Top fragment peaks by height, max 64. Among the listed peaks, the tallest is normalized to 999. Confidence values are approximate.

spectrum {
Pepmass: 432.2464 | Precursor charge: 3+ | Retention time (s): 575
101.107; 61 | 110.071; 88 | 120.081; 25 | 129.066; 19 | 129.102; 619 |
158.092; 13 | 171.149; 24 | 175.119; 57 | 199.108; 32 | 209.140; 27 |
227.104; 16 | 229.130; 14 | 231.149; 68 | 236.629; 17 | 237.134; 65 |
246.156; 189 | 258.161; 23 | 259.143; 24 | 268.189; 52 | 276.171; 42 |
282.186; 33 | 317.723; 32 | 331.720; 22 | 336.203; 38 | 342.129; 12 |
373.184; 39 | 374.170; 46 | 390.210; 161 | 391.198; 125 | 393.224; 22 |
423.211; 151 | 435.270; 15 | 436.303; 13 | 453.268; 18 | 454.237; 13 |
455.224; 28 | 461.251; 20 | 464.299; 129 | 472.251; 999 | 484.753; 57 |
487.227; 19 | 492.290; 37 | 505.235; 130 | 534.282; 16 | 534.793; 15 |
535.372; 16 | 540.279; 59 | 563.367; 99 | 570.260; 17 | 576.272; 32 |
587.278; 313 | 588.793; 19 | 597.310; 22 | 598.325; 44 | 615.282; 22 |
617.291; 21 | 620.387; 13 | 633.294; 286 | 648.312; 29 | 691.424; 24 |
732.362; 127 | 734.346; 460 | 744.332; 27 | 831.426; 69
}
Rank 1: VKVHVVGADGTGR (99%)
Elemental formula: C55H95N19O17; Calculated monoisotopic mass: 1293.7153 Da; Error: +1.6 ppm; Bonds covered: 10 of 12; From protein: 1,4-alpha-glucan branching enzyme (Amuc_1751, B2UML3); Residues whose order the peaks leave open: G10-G12
Annotation: 101.107 [immonium K], 110.071 [immonium H], 158.092 [y1-NH3+], 175.119 [y1+], 282.186 [b5++], 331.720 [b6++], 336.203 [internal VHV], 373.184 [y4-NH3+], 390.210 [y4+], 393.224 [internal HVVG], 435.270 [internal VHVV], 436.303 [a4+], 453.268 [b9++], 464.299 [b4+], 484.753 [y10++], 487.227 [y5-H2O+], 505.235 [y5+], 534.282 [y11++], 535.372 [a5+], 563.367 [b5+], 576.272 [y6+], 598.325 [y12++], 615.282 [y7-H2O+], 633.294 [y7+], 732.362 [y8+], 831.426 [y9+]
Apparently also in the isolation window: KFDPEAR, charge 2, m/z 431.73; its peaks: 246.156 [y2+], 276.171 [b2+], 391.198 [b3+], 472.251 [y4+], 587.278 [y5+], 617.291 [b5+], 734.346 [y6+]

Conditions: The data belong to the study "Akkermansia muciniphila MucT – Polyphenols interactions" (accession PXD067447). The sample was sourced from Akkermansia muciniphila ATCC BAA-835. Recorded for this sample: strain: MucT (ATCC BAA-835); material: cells; medium: basal medium; treatment: vehicle control; time: 12 h. The peptides come from proteins digested with trypsin. Setup: Orbitrap Exploris 480, HCD.